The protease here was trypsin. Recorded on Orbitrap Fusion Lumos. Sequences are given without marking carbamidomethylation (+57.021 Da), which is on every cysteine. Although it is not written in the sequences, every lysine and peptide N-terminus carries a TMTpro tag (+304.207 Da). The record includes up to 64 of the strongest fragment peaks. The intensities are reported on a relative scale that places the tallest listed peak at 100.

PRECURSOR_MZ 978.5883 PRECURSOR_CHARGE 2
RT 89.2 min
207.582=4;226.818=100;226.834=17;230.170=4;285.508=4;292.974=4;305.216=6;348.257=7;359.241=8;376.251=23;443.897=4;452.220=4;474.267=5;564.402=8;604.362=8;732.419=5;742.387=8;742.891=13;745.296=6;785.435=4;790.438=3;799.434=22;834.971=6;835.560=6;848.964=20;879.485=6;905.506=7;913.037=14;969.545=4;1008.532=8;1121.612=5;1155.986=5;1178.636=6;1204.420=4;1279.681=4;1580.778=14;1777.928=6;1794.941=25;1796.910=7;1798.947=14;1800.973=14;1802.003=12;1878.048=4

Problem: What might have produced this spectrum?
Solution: GLEQFELGTLKL, probability 99%

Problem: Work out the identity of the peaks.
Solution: 564.402 y2 | 835.560 y5 | 604.362 b3 | 732.419 b4 | 879.485 b5 | 1008.532 b6 | 1121.612 b7 | 1178.636 b8 | 1279.681 b9 | 913.037 b11 2+ | 305.216 tag ion

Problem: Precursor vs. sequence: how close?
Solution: The deviation from the calculated m/z of 978.5867 is +1.6 ppm.

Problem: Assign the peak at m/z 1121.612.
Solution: What appears at m/z 1121.612 is b7, namely the first 7 residues (GLEQFEL), charge 1+.

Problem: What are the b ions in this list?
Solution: b3, b4, b5, b6, b7, b8, b9 and b11.